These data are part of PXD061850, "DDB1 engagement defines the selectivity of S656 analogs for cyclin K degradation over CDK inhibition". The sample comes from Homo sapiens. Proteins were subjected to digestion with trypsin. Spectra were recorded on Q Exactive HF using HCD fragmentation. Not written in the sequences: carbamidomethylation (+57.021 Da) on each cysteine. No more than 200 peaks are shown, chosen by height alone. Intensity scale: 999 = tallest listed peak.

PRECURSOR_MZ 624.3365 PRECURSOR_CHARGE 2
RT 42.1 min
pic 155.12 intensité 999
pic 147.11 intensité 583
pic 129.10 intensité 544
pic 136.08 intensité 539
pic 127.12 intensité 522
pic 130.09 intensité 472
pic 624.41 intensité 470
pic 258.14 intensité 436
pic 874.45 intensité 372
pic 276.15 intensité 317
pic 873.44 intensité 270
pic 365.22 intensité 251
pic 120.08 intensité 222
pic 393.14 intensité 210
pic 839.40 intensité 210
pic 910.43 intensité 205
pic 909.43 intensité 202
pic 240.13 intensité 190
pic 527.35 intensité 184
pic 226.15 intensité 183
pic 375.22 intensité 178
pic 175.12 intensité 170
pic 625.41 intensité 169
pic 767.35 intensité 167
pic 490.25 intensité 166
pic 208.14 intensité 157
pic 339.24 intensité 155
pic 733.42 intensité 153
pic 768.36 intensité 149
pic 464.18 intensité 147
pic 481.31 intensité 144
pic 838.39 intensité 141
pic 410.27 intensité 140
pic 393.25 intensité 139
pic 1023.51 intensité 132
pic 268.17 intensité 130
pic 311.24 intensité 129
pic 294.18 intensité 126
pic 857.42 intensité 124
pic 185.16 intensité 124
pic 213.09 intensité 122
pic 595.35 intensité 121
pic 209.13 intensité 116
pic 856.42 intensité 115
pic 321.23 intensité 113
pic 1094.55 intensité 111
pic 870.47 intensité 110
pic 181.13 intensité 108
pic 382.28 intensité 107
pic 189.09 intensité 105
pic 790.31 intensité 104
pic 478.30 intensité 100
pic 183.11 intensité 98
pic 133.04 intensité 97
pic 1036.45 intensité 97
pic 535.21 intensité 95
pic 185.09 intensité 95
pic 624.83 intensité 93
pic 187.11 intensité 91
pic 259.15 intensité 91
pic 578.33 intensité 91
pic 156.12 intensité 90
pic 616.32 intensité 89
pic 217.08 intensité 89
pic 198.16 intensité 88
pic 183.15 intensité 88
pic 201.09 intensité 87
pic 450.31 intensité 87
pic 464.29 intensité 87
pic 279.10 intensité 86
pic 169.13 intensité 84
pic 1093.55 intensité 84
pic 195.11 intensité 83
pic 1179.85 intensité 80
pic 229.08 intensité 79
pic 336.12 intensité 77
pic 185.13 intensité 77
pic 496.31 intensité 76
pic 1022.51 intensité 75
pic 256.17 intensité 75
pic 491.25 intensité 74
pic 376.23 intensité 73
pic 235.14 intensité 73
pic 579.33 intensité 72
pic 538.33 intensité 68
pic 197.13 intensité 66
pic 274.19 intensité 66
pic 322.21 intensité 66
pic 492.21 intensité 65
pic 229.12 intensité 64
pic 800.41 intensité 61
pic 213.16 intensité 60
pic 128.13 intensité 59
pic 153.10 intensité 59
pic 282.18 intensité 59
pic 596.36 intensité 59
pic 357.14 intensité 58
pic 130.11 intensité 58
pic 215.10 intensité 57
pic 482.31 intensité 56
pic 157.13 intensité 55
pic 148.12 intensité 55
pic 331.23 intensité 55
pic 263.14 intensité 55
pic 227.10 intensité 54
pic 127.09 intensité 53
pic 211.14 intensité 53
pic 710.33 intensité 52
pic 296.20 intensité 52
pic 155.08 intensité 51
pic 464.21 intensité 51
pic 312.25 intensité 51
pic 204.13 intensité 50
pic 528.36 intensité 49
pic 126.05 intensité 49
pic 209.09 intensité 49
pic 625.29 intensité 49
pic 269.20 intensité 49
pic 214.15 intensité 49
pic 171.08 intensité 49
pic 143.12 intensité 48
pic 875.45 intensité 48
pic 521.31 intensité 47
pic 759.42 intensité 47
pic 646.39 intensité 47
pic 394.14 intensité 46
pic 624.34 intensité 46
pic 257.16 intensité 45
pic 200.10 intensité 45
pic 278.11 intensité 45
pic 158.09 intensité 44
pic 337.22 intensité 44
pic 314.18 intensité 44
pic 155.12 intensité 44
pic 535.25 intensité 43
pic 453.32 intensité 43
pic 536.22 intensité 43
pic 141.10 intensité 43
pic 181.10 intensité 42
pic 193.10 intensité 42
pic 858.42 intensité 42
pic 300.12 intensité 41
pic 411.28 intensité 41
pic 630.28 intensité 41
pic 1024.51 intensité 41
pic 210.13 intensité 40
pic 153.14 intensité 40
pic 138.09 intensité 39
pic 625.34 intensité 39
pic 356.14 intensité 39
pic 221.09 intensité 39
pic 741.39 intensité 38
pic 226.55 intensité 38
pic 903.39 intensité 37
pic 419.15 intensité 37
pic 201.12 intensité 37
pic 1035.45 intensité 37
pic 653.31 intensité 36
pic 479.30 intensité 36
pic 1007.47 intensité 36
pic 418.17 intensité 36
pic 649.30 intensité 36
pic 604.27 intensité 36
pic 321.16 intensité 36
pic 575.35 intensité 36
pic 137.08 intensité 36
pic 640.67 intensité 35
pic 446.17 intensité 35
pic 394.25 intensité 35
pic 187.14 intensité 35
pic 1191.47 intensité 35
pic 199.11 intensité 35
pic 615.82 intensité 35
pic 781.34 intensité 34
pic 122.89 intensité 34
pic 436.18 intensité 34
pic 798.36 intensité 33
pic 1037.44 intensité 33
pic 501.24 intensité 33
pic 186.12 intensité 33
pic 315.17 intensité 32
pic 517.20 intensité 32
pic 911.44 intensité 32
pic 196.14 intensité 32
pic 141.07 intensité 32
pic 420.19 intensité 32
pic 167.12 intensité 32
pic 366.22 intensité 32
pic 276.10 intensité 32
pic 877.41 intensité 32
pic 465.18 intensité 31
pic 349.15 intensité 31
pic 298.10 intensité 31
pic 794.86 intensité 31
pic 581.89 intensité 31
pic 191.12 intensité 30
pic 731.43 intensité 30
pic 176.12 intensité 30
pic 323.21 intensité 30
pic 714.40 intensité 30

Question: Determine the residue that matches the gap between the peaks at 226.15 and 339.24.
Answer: For a gap of 113.09, the match is leucine or isoleucine (L/I), with residue mass 113.08.

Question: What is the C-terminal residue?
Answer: The residue is lysine (K).

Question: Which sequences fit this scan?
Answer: [Delta:H(2)C(2)]-KALAAGGYDVEK
Reliability: 90%
Could also be: none close

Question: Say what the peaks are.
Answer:
ion	m/z
a1	127.12
a1 M+1	128.13
y1-H2O	129.10
y1-NH3	130.09
y1-H2O M+1	130.11
Imm-Y	136.08
Imm-Y M+1	137.08
y1	147.11
y1 M+1	148.12
b1	155.12
b1 M+1	156.12
int(AL-CO)	157.13
int(AL)	185.13
int(DV-CO)	187.11
int(GY-CO)	193.10
a2	198.16
int(AAG)	200.10
int(VE-CO)	201.12
b2-H2O	208.14
b2-NH3	209.13
b2-NH3 M+1	210.13
int(DV)	215.10
int(GY)	221.09
b2	226.15
int(VE)	229.12
int(ALA)	256.17
y2-H2O	258.14
y2-H2O M+1	259.15
y2	276.15
int(GGY)	278.11
int(YD)	279.10
a3	311.24
a3 M+1	312.25
b3-H2O	321.23
b3-NH3	322.21
int(GYD)	336.12
b3	339.24
int(AGGY)	349.15
y3	375.22
y3 M+1	376.23
a4	382.28
int(GGYD)	393.14
b4-NH3	393.25
int(GGYD) M+1	394.14
b4-NH3 M+1	394.25
b4	410.27
b4 M+1	411.28
a5	453.32
b5-NH3	464.29
b5	481.31
b5 M+1	482.31
y4	490.25
y4 M+1	491.25
b6-NH3	521.31
b6	538.33
b7-NH3	578.33
b7	595.35
b7 M+1	596.36
parent-NH3++	615.82
y5	653.31
y6	710.33
b8-NH3	741.39
y7	767.35
y7 M+1	768.36
y8	838.39
b9-NH3	856.42
b9-NH3 M+1	857.42
b9-NH3 M+2	858.42
b9	873.44
y9	909.43
y9 M+1	910.43
y9 M+2	911.44
y10	1022.51
y11	1093.55
y11 M+1	1094.55

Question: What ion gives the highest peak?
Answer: m/z 155.12 = b1; the first residue (K), charge 1+.

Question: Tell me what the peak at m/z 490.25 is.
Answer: Ion: y4. m/z: 490.25. Corresponds to the last 4 residues (DVEK), charge 1+.

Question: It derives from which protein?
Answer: Histone H1.5 (H1-5, P16401), residues 67 to 78.

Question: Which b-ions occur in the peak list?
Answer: b1, b2, b3, b4, b5, b6, b7 and b9.